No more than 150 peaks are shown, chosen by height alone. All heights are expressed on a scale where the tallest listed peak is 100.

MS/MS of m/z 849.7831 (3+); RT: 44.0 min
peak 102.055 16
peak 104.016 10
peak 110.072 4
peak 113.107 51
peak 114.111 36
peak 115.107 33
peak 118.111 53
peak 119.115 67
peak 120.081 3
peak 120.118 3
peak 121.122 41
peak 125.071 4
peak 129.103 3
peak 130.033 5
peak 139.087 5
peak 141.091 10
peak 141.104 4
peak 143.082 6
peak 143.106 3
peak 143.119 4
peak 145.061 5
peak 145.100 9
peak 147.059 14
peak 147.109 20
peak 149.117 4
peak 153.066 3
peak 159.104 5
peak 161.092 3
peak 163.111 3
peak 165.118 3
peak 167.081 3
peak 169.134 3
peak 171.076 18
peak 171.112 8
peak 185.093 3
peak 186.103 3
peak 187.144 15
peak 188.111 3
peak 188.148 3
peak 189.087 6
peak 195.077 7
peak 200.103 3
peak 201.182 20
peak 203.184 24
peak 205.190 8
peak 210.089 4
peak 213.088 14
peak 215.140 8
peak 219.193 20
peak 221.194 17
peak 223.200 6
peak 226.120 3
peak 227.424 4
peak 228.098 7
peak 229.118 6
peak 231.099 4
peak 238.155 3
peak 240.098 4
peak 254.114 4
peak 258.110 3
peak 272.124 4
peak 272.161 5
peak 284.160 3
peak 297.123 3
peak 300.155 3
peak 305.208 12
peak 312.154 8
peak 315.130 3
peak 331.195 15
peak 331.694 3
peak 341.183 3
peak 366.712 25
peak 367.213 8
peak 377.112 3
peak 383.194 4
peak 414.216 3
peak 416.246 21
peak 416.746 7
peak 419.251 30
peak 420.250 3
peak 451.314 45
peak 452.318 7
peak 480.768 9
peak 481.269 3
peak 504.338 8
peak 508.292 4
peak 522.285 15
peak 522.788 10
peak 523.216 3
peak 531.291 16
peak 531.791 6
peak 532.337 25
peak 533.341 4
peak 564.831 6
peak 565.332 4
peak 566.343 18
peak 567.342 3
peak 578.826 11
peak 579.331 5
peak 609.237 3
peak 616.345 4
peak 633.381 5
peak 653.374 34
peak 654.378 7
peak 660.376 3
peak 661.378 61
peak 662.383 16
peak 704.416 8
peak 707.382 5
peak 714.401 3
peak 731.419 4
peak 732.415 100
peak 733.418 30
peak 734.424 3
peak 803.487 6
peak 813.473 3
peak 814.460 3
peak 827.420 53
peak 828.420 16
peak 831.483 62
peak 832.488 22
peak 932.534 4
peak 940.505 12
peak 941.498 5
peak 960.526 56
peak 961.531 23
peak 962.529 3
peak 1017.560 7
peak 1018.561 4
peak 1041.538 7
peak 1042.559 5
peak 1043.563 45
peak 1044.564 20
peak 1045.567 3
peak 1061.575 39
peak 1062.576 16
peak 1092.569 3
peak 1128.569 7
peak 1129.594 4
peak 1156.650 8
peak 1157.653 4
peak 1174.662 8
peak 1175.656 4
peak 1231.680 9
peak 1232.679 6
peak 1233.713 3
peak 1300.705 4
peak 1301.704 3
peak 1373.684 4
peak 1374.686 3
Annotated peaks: [(102.055, "E immonium"), (113.107, "tag reporter"), (114.111, "tag reporter"), (115.107, "tag reporter"), (118.111, "tag reporter"), (119.115, "tag reporter"), (120.118, "tag reporter"), (121.122, "tag reporter"), (143.119, "internal-AV-CO"), (145.061, "internal-GS"), (161.092, "internal-ST-CO"), (171.076, "internal-ST-H2O"), (171.112, "internal-AV"), (187.144, "internal-TL-CO"), (188.148, "internal-TL-CO 13C"), (189.087, "internal-ST"), (215.140, "internal-TL"), (229.118, "internal-VE"), (272.161, "internal-TLG"), (300.155, "internal-EAV"), (305.208, "intact tag"), (377.112, "internal-C(pam)SD"), (414.216, "y4++"), (419.251, "b1"), (420.250, "b1 13C"), (451.314, "y1"), (452.318, "y1 13C"), (504.338, "a2"), (532.337, "b2"), (533.341, "b2 13C"), (566.343, "y2"), (567.342, "y2 13C"), (633.381, "a3"), (653.374, "y3"), (654.378, "y3 13C"), (661.378, "b3"), (662.383, "b3 13C"), (704.416, "a4"), (714.401, "b4-H2O"), (732.415, "b4"), (733.418, "b4 13C"), (734.424, "b4 13C2"), (803.487, "a5"), (813.473, "b5-H2O"), (814.460, "b5-NH3"), (827.420, "y4"), (828.420, "y4 13C"), (831.483, "b5"), (832.488, "b5 13C"), (932.534, "a6"), (940.505, "y5"), (960.526, "b6"), (961.531, "b6 13C"), (962.529, "b6 13C2"), (1043.563, "b7-H2O"), (1044.564, "b7-H2O 13C"), (1045.567, "b7-H2O 13C2"), (1061.575, "b7"), (1062.576, "b7 13C"), (1156.650, "b8-H2O"), (1157.653, "b8-H2O 13C"), (1174.662, "b8"), (1175.656, "b8 13C"), (1231.680, "b9"), (1232.679, "b9 13C"), (1300.705, "b10-H2O"), (1301.704, "b10-H2O 13C"), (1373.684, "y10"), (1374.686, "y10 13C")]
Sequence: (itraq8)-NLEAVETLGSTSTIC(pam)SDK(itraq8) (90%)
Modifications: an iTRAQ 8-plex tag on the N-terminus, propionamide on C15 and an iTRAQ 8-plex tag on K18
Calculated mass: 2546.3359 Da
Cleavages seen: 14 of 17
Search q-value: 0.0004
Observed mass: 2546.327 Da

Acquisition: The sample was taken from Capra hircus. Conditions of this sample: strain: Anhui white goat; material: ovary; itraq mix: prepubertal and pubertal ovaries. Digestion of the proteins employed trypsin. Spectra were acquired on Q Exactive HF.